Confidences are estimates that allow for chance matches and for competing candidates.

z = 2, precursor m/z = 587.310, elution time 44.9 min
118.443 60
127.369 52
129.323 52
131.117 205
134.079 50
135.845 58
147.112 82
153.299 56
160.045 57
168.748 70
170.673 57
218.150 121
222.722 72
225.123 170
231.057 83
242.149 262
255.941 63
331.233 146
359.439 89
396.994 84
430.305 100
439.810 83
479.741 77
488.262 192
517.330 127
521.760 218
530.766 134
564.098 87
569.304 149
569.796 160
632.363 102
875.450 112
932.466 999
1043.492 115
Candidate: LQGNEDSVLAK
ID confidence: high
Chemical formula: C49H84N14O19
Explained intensity: 59%
Bond coverage: 9 of 10
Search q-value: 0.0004
Protein: Peptidyl-prolyl cis-trans isomerase CYP57 (CYP57, Q6Q152)
Taxon: Arabidopsis thaliana
Observed mass: 1172.605 Da
Residues whose order the peaks leave open: N4-E5
What each peak is:
* 147.112 = y1
* 218.150 = y2
* 225.123 = b2-NH3
* 242.149 = b2
* 331.233 = y3
* 430.305 = y4
* 517.330 = y5
* 521.760 = y10-H2O²⁺
* 530.766 = y10²⁺
* 632.363 = y6
* 875.450 = y8
* 932.466 = y9
* 1043.492 = y10-NH3

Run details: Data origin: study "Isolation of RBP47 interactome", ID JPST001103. This sample is of Arabidopsis thaliana origin. The sample: material: leaf; extract: anti-GFP immunoprecipitate, on-bead tryptic digest. Peptides were generated by digestion with trypsin. Spectra were acquired on LTQ Orbitrap.